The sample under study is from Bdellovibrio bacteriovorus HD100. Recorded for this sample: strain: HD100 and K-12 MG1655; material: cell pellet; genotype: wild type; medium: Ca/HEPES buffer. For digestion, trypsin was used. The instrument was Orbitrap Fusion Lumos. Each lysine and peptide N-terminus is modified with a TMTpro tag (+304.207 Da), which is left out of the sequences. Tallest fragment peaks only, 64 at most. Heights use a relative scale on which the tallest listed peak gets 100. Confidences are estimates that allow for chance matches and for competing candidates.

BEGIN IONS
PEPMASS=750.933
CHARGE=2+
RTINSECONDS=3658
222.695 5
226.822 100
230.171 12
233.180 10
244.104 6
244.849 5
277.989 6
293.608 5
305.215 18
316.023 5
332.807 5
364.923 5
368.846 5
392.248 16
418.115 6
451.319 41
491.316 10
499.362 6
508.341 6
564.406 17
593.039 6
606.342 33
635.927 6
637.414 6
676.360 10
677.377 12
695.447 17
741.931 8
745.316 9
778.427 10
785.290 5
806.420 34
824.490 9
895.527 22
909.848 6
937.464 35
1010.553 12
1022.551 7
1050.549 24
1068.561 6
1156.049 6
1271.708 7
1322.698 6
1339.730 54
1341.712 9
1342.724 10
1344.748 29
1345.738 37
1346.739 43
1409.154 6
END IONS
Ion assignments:
* 451.319 = y1 +K
* 564.406 = y2 +L
* 695.447 = y3 +M
* 824.490 = y4 +E
* 895.527 = y5 +A
* 1010.553 = y6 +D
* 392.248 = b1 +S
* 491.316 = b2 +V
* 606.342 = b3 +D
* 677.377 = b4 +A
* 806.420 = b5 +E
* 937.464 = b6 +M
* 1050.549 = b7 +L
* 778.427 = a5
* 1022.551 = a7
* 741.931 = precursor-H2O++
* 305.215 = intact tag
Sequence: SVDAEMLK [99%]
Modifications: only the fixed ones
Molecular formula: C53[13C]14H115N11[15N]4O20S
Protein: FHA domain-containing protein (Bd0031, Q6MRP4)
Protein positions: 205-212
Residues the ladder does not order: none